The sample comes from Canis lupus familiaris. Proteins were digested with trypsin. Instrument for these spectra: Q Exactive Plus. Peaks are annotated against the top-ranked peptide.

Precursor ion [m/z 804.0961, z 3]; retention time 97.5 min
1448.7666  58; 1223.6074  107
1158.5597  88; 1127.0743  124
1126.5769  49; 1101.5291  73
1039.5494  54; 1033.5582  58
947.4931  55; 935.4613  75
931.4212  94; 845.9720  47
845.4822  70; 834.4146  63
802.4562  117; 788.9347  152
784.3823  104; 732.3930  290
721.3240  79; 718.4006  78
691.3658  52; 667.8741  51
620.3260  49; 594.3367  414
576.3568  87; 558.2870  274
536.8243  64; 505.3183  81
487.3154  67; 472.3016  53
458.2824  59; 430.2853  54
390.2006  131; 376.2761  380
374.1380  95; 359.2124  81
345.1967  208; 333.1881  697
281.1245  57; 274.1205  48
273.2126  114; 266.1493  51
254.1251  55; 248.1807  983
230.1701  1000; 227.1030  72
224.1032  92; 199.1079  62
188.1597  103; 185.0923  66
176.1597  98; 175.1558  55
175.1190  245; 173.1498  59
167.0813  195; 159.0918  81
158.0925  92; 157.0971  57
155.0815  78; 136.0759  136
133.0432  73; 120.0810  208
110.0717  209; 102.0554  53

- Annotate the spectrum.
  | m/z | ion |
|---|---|
| 175.1190 | y1 |
| 333.1881 | y3 |
| 721.3240 | y6 |
| 834.4146 | y7 |
| 947.4931 | y8 |
| 1223.6074 | y10 |
| 345.1967 | b1 |
| 458.2824 | b2 |
| 472.3016 | b4(2+) |
| 536.8243 | b5(2+) |
| 594.3367 | b6(2+) |
| 667.8741 | b7(2+) |
| 732.3930 | b8(2+) |
| 788.9347 | b9(2+) |
| 845.4822 | b10(2+) |
| 1039.5494 | b13(2+) |
| 158.0925 | y1-NH3 |
| 430.2853 | a2 |
| 390.2006 | internal FEL |
| 102.0554 | imm E |
| 120.0810 | imm F |
| 133.0432 | imm C(cam) |
| 230.1701 | intact tag |

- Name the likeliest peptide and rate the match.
  [+229.1629]-DLK[+229.1629]QEDFELLC[+57.0215]LDGTR - secure, 99%

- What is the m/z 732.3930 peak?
  That peak, m/z 732.3930, is b8(2+): the first 8 residues (DLKQEDFE), charge 2+.

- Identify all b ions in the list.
  b1, b2, b4, b5, b6, b7, b8, b9, b10 and b13.

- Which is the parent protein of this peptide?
  Transferrin-like domain-containing protein (LOC477072, A0A8I3SCJ9), residues 574 to 589 (other genes whose proteins hold it: 2).